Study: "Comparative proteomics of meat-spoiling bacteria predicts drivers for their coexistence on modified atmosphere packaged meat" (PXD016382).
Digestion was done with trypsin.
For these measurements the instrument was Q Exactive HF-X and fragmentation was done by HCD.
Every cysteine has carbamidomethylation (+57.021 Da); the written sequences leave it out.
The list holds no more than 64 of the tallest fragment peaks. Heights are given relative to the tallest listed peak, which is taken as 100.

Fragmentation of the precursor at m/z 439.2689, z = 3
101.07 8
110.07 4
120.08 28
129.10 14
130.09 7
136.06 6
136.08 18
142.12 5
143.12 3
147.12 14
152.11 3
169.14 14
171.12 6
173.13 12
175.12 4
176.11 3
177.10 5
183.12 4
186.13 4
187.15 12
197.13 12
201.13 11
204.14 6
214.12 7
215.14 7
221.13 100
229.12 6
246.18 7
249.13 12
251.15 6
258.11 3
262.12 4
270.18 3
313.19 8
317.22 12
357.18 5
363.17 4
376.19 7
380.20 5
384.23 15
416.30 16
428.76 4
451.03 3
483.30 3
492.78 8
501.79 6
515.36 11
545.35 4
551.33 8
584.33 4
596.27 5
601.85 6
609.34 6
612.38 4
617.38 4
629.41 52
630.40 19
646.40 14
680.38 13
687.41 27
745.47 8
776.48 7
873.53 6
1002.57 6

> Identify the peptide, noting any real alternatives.
LTVEQVTELRK (90%)

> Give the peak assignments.
101.07	immonium Q
129.10	y1-H2O
130.09	y1-NH3
147.12	y1
187.15	a2
197.13	b2-H2O
215.14	b2
357.18	int(VEQ)
428.76	y7-NH3^2+
492.78	y8-H2O^2+
501.79	y8^2+
545.35	y4
551.33	y9^2+
601.85	y10^2+
646.40	y5
745.47	y6
873.53	y7
1002.57	y8